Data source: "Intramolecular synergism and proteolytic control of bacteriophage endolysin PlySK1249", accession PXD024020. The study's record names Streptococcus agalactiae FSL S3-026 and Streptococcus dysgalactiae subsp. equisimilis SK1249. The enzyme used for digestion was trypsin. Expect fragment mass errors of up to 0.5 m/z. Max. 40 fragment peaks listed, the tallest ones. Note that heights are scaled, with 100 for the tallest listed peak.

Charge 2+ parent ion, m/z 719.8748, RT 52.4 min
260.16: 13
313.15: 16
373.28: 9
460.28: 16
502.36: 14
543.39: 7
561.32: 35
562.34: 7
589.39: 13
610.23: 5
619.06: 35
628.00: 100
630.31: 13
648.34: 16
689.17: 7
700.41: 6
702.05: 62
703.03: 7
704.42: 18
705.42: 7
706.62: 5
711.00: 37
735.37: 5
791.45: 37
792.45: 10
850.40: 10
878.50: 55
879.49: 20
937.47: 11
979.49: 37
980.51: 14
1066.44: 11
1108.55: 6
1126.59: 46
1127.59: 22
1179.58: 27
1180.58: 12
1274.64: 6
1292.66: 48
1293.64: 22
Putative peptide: AIQFTSSDSEIIK
Confidence in the match: 99%
Could also be: nothing close
PTMs: none; Formula: C63H103N15O23; Calculated mass: 1437.7351 Da; Matched intensity: 89%; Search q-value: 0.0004; Observed mass: 1437.735 Da
Matched peaks:
y11^2	628.00
y8	878.50
b12	1292.66
y10	1126.59
y9	979.49
p-18^2	711.00
y7	791.45
b5	561.32
y11-18^2	619.06
b11	1179.58
b12 13C	1293.64
y10 13C	1127.59
y8 13C	879.49
y6	704.42
b4	460.28
b6	648.34
b3	313.15
y4	502.36
y9 13C	980.51
b6-18	630.31
y5	589.39
y2	260.16
b11 13C	1180.58
b9	937.47
b10	1066.44
y7 13C	792.45
b8	850.40
y3	373.28
y6 13C	705.42
b5-18	543.39
b5 13C	562.34
b12-18	1274.64
y10-18	1108.55
b7	735.37